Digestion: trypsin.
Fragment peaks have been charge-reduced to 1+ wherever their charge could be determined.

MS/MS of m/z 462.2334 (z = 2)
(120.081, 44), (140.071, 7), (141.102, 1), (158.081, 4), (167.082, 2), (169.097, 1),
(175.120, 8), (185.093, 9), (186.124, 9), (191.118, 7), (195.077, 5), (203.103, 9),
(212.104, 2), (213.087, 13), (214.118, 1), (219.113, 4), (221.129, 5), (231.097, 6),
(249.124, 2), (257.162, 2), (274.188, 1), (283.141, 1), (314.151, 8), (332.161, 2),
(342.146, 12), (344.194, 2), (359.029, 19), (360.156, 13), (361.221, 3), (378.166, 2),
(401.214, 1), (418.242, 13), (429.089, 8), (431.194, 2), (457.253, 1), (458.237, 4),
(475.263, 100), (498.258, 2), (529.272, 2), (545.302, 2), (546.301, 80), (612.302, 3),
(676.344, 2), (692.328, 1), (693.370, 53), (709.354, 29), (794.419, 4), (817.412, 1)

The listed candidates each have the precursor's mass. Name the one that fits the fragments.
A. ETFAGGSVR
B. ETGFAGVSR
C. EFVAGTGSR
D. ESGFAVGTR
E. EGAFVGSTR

Best fit: A
Ion types: b and y; matched: 10 for A, 6 for B, 2 for C, 2 for D and 2 for E.

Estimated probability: 99%
Fragment assignments: 475.26 = y(5)+; 546.30 = y(6)+; 693.37 = y(7)+; 120.08 = Imm-F; 418.24 = y(4)+; 213.09 = b(2)-H2O+; 360.16 = b(3)-H2O+; 203.10 = a(2)+; 175.12 = y(1)+; 191.12 = internal-FA-CO; 231.10 = b(2)+; 221.13 = internal-TF-CO; 219.11 = internal-FA; 458.24 = y(5)-NH3+; 794.42 = y(8)+; 361.22 = y(3)+; 257.16 = y(2)-NH3+; 249.12 = internal-TF; 431.19 = b(4)-H2O+; 676.34 = y(7)-NH3+; 529.27 = y(6)-NH3+; 378.17 = b(3)+; 344.19 = y(3)-NH3+; 274.19 = y(2)+; 457.25 = y(5)-H2O+; 401.21 = y(4)-NH3+